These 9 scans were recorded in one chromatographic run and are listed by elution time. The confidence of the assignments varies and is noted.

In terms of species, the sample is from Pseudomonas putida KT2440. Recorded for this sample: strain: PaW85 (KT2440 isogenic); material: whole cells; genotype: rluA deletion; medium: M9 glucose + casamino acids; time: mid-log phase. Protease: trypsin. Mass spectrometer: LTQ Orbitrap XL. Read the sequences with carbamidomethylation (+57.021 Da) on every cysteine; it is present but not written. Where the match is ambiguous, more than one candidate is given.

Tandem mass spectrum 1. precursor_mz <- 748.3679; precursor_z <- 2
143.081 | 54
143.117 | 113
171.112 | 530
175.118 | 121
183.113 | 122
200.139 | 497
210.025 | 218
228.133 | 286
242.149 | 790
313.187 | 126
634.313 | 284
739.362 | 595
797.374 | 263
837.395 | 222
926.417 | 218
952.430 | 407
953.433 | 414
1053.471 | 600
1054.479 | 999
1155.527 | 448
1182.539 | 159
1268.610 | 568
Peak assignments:
y(1) 175.12
a(2) 200.14
b(2) 228.13
y(6) 634.31
prec-H2O^2+ 739.36
y(7) 797.37
y(8) 926.42
y(9) 1054.48
y(10) 1155.53
y(11) 1268.61
Candidate peptides:
* QVLTQQ[Deamidated]YGVESSR (almost certain, 98%)
PTMs: deamidation on Q6; Mass error: -6.8 ppm; Taxon: Pseudomonas putida

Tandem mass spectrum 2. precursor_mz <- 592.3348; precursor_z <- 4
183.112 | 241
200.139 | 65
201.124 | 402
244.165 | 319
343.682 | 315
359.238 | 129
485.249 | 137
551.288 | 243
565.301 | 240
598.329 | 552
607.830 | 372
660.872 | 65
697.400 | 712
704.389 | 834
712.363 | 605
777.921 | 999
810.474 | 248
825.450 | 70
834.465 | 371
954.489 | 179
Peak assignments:
y(3) 359.24
b(4) 485.25
b(5) 598.33
y(11)^2+ 660.87
b(6) 697.40
y(12)^2+ 704.39
y(13)^2+ 777.92
b(7) 810.47
y(14)-H2O^2+ 825.45
y(14)^2+ 834.47
Candidate peptides:
* ARQELVLFSTLRPEHIDLAR at M+2 (highly likely, 90%)
PTMs: none; Taxon: Pseudomonas putida

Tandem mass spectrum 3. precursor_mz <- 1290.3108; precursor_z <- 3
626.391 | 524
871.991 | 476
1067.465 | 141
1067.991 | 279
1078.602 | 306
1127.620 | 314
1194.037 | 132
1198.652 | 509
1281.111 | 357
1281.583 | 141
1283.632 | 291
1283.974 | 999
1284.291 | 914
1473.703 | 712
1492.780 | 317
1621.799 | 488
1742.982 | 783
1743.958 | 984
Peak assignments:
y(10) 1078.60
b(22)^2+ 1281.11
prec-H2O^3+ 1283.63
prec-NH3^3+ 1283.97
y(14) 1492.78
Candidate peptides:
* LPYQVQHDEHDAQACLEVIKADEVHTVDIAPAVR at M+2 (about even, 60%)

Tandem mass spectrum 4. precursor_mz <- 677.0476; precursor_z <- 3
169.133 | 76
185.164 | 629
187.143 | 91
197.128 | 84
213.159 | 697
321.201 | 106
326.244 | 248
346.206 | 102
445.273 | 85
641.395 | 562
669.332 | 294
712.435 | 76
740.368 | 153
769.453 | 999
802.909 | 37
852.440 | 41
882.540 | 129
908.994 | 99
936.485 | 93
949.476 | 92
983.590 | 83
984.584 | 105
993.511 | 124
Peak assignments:
PV-CO internal 169.13
a(2) 185.16
PV internal 197.13
b(2) 213.16
y(7)^2+ 321.20
b(3) 326.24
y(4) 346.21
y(5) 445.27
y(7) 641.40
y(8) 712.44
y(9) 769.45
y(17)^2+ 802.91
y(18)^2+ 852.44
y(10) 882.54
y(19)^2+ 908.99
y(11) 983.59
Candidate peptides:
* VLLVANGEEVTIGAPVVAGAK + a sodium ion in place of a proton (+21.982 Da) (site open) (highly likely, 90%)
Taxon: Pseudomonas putida

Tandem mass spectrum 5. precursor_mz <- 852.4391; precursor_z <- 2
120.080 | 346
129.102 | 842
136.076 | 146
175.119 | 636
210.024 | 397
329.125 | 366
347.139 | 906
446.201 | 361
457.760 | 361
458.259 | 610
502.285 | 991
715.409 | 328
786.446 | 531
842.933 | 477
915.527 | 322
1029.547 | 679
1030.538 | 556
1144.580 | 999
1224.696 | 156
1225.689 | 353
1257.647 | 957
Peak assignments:
y(1)-H2O 129.10
b(3)-H2O 329.13
b(3) 347.14
b(4) 446.20
y(7) 715.41
y(8) 786.45
prec-H2O^2+ 842.93
y(10) 1029.55
y(11) 1144.58
y(12) 1257.65
Candidate peptides:
* MSQVLDGWAAQINAAK at M+1 (highly likely, 90%)
PTMs: none; Taxon: Pseudomonas putida

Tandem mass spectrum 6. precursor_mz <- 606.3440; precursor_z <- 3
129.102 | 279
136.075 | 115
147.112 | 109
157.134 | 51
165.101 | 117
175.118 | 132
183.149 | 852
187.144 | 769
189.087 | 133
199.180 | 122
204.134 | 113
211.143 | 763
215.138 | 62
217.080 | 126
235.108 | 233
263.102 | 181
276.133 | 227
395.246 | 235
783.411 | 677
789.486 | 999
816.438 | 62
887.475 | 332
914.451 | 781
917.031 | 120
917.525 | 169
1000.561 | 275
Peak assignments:
y(1)-H2O 129.10
y(1) 147.11
y(3)^2+ 204.13
y(7)^2+ 395.25
b(7) 783.41
y(7) 789.49
b(8) 914.45
Candidate peptides:
* VRNNLGEMIPLATFLK at M+1 (about even, 45%)
* VRNNIGEMIPLATFLK at M+1 (about even, 45%)

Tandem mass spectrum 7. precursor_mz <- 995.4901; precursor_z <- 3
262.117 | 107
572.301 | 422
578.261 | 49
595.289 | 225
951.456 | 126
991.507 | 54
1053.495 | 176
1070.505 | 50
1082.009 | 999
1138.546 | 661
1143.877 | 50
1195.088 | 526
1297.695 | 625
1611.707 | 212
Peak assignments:
FN internal 262.12
b(5)-NH3 578.26
b(5) 595.29
y(19)^2+ 951.46
y(21)^2+ 1053.50
y(22)^2+ 1082.01
y(23)^2+ 1138.55
y(24)^2+ 1195.09
b(16)-NH3 1611.71
Candidate peptides:
* SFFNVILGGFGGDTDTGAAQGSQEQRPVK at M+1 (about even, 60%)

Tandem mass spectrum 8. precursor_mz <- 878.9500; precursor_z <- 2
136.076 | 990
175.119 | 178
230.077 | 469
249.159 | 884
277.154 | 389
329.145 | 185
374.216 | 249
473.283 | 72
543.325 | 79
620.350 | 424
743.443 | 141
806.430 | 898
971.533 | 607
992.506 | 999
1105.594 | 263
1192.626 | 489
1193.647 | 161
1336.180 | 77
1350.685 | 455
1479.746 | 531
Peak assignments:
immonium Y 136.08
y(1) 175.12
a(2) 249.16
b(2) 277.15
y(3) 374.22
y(4) 473.28
y(5) 620.35
y(6) 806.43
y(7) 992.51
y(8) 1105.59
y(9) 1192.63
y(11) 1350.69
y(12) 1479.75
Candidate peptides:
* LYEGTSLWWFVQAR at M+1 (almost certain, 99%)
PTMs: none; Taxon: Pseudomonas putida

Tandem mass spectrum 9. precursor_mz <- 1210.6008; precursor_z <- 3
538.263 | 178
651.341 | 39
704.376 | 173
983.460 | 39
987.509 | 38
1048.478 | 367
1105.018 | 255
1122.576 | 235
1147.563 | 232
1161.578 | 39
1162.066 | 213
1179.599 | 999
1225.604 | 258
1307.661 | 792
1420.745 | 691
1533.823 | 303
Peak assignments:
y(4) 538.26
y(5) 651.34
b(6) 704.38
b(18)^2+ 1048.48
b(19)^2+ 1105.02
y(9) 1122.58
b(10) 1147.56
b(20)^2+ 1161.58
y(10) 1179.60
b(21)^2+ 1225.60
y(11) 1307.66
y(12) 1420.75
y(13) 1533.82
Candidate peptides:
* IENPHLWDAAMKEEATQMILQGTQLEIEYAR at M+1 (highly likely, 90%)
PTMs: none; Taxon: Pseudomonas putida